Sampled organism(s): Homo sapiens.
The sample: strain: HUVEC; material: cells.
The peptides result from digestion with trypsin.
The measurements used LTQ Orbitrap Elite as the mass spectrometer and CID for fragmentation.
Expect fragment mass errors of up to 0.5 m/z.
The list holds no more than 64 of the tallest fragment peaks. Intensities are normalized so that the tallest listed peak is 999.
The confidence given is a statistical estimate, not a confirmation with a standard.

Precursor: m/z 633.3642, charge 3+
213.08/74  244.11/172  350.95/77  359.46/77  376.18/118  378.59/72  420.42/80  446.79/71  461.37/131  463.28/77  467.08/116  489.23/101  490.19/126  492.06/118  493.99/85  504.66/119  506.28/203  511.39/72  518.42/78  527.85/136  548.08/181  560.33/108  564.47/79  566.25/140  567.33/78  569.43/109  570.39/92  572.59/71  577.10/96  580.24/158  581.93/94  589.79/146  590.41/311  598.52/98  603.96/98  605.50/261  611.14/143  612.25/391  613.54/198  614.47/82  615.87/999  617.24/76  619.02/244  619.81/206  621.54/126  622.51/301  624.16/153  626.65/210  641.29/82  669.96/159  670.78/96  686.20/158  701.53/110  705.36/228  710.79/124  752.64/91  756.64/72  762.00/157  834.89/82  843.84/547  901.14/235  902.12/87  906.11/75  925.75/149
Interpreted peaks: 213.08 (b2) | 244.11 (y2) | 376.18 (b3) | 463.28 (y8^2) | 489.23 (b4) | 560.33 (b5) | 569.43 (y5) | 626.65 (y6) | 669.96 (y12^2) | 762.00 (y14^2) | 843.84 (y15^2) | 901.14 (y16^2) | 925.75 (y8)
Match: PDYLAAVDKWLGVLLPK [99%]
PTMs: none
Calculated mass: 1897.0713 Da
Explained intensity: 23%
Cleavages seen: 9 of 16
Protein: Beta-galactosidase (GLB1, P16278)
Position in protein: 152-168
Precursor neutral mass: 1897.071 Da
Termini: one end was not made by the enzyme
Order not fixed by the main ion series: A6-K9, W10-L11, V13-L15, P16-K17